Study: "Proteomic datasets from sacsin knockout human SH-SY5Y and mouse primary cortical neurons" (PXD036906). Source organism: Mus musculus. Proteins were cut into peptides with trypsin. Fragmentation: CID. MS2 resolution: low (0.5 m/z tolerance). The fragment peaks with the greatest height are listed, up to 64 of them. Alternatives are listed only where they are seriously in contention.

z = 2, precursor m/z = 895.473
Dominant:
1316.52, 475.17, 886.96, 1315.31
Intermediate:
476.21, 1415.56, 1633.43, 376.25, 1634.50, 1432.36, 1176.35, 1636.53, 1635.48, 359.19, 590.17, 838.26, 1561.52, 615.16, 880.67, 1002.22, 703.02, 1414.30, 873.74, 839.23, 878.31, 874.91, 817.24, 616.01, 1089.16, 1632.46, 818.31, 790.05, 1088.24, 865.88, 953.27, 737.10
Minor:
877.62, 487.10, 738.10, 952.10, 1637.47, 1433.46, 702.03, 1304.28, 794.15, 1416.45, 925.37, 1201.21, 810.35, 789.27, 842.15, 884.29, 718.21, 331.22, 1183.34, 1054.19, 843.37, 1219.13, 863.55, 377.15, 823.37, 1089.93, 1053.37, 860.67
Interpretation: (tmt)-EQQSSYTFDVK(tmt) (prob. 0.99)
Modified residues: a TMT 6/10/11-plex tag on the N-terminus and a TMT 6/10/11-plex tag on K11
Molecular formula: C74[13C]8H126N16[15N]2O26
Calculated monoisotopic mass: 1788.9300 Da
Explained intensity: 31%
Source protein: Protocadherin 9 (Pcdh9, F8VPK8)
Species: Mus musculus
Annotation:
* 331.22 = a(1)+
* 359.19 = b(1)+
* 376.25 = y(1)+
* 377.15 = y(1)+ 13C
* 475.17 = y(2)+
* 476.21 = y(2)+ 13C
* 487.10 = b(2)+
* 590.17 = y(3)+
* 615.16 = b(3)+
* 702.03 = b(4)+
* 737.10 = y(4)+
* 789.27 = b(5)+
* 838.26 = y(5)+
* 952.10 = b(6)+
* 1053.37 = b(7)+
* 1183.34 = b(8)-NH3+
* 1315.31 = b(9)+